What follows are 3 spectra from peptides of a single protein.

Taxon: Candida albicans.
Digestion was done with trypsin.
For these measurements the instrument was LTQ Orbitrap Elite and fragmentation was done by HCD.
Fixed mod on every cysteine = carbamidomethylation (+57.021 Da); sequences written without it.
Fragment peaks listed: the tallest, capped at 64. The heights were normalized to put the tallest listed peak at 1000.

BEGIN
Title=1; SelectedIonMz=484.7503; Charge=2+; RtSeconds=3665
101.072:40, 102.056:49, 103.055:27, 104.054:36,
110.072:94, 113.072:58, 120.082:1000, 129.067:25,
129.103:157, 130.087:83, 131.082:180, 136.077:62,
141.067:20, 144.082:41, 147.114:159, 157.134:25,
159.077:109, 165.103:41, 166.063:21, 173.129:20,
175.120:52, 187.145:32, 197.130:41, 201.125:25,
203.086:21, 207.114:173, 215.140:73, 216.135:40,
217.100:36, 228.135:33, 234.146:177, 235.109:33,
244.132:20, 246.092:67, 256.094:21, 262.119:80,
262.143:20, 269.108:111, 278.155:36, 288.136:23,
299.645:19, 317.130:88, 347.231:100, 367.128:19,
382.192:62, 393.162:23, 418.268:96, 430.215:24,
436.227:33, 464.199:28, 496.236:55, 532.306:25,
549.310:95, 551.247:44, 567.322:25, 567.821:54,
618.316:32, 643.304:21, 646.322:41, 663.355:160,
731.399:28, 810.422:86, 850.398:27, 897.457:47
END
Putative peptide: ASFNMALSK
P(correct): 99%
Labelled peaks:
120.082: immonium F
131.082: a2
234.146: y2
207.114: internal SF-CO
663.355: y6
147.114: y1
129.103: y1-H2O
159.077: b2
347.231: y3
418.268: y4
549.310: y5
317.130: internal NMA
810.422: y7
130.087: y1-NH3
262.119: internal FN
246.092: internal NM
897.457: y8
646.322: y6-NH3
216.135: y2-H2O
217.100: internal SF-H2O
278.155: a3
104.054: immonium M
235.109: internal SF
464.199: internal FNMA
201.125: y4-NH3^2+
430.215: internal NMAL
393.162: internal FNM
288.136: b3-H2O
203.086: internal MA
141.067: b2-H2O

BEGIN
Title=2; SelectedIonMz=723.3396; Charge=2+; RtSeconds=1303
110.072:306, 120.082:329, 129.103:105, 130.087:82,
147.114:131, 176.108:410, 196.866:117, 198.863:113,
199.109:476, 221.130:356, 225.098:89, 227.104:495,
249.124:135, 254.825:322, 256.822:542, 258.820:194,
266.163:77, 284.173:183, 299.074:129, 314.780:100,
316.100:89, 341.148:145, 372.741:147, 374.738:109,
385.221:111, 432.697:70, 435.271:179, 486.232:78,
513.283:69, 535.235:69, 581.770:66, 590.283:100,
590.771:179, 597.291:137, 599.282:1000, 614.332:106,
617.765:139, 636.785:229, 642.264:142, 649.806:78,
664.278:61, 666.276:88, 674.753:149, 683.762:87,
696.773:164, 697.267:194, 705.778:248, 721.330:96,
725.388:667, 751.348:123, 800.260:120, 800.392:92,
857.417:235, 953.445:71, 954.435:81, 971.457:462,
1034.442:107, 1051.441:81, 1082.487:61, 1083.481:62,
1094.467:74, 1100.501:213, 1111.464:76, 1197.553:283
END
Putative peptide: FTPENGGETQTHK
P(correct): 99%
Labelled peaks:
599.282: y11^2+
227.104: internal PE
199.109: internal TP
971.457: y9
221.130: a2
120.082: immonium F
110.072: immonium H
1197.553: y11
857.417: y8
1100.501: y10
284.173: y2
590.771: y11-NH3^2+
341.148: internal PEN
249.124: b2
147.114: y1
385.221: y3
614.332: y5
129.103: y1-H2O
800.392: y7
130.087: y1-NH3
954.435: y9-NH3
486.232: y9^2+
649.806: y12^2+
266.163: y2-H2O
953.445: y9-H2O
513.283: y4
1083.481: y10-NH3
1082.487: y10-H2O

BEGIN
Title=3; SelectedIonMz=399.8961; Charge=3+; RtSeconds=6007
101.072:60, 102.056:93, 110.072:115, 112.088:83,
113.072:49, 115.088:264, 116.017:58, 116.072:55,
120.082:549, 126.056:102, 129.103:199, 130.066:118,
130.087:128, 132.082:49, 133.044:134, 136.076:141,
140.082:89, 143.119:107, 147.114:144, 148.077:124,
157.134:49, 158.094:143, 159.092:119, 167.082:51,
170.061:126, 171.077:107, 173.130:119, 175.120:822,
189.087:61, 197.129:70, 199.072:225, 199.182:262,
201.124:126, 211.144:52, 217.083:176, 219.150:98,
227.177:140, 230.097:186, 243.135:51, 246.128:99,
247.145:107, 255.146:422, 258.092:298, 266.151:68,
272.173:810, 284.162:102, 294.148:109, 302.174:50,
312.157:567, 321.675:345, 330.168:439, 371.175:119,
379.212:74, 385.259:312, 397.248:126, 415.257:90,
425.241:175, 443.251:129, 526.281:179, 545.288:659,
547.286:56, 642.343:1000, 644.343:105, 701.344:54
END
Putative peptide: ESIIIPCIPR
P(correct): 99%
Labelled peaks:
642.343: y5
175.120: y1
272.173: y2
545.288: y4
312.157: b3-H2O
330.168: b3
255.146: y2-NH3
321.675: y5^2+
385.259: y3
258.092: internal PC
199.182: internal II-CO
199.072: b2-H2O
230.097: internal PC-CO
217.083: b2
425.241: b4-H2O
158.094: y1-NH3
227.177: internal II
133.044: immonium C(cam)
443.251: b4
201.124: internal SI
173.130: internal SI-CO
371.175: internal IPC
102.056: a1
415.257: a4
112.088: immonium R-NH3
189.087: a2
211.144: internal IP
302.174: a3

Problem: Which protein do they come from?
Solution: Isocitrate dehydrogenase [NADP] (IDP1, A0A1D8PHH7).

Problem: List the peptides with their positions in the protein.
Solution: ESIIIPCIPR (139-148), FTPENGGETQTHK (185-197), ASFNMALSK (223-231).

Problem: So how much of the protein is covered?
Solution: 32/433 residues (7%).